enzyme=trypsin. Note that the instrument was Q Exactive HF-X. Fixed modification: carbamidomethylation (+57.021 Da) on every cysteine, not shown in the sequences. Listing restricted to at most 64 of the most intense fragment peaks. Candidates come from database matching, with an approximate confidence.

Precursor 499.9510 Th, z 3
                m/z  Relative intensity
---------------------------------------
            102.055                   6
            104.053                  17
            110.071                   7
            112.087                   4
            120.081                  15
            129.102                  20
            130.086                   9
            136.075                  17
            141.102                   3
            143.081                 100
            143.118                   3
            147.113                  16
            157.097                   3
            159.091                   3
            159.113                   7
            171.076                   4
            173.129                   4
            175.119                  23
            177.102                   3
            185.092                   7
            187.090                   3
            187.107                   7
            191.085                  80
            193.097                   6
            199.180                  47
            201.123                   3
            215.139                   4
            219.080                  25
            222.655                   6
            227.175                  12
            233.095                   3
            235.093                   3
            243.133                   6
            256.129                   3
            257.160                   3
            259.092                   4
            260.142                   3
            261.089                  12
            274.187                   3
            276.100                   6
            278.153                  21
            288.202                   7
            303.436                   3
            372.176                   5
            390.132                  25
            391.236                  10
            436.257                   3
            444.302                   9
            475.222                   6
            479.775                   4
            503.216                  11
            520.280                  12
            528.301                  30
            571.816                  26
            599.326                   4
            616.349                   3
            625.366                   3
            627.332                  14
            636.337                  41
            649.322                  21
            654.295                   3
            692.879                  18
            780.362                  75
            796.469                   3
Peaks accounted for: y1 +R at 175.119, y3 +IR at 444.302, y3 2+ at 222.655, y5 +GD at 616.349, y8 2+ +AAL at 436.257, y9 2+ +S at 479.775, y10 2+ +P at 528.301, y11 2+ +S at 571.816, y12 2+ +E at 636.337, y13 2+ +L at 692.879, b2 +LL at 227.175, b6 at 627.332, y5-NH3 at 599.326, a2 at 199.180, int. PSA at 256.129, immonium E at 102.055, immonium R-NH3 at 112.087
Call: LLESPSAALGDIRR, probability 99%
PTMs: none | Error: +0.1 ppm | Backbone bonds with an ion: 9 of 13 | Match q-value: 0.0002
Likely co-fragmented peptide: SMMEEIMK, charge 2, m/z 499.72; its peaks: y1 at 147.113, b2 at 219.080, y2 at 278.153, y3 at 391.236, y4 at 520.280, y5 at 649.322, y6 at 780.362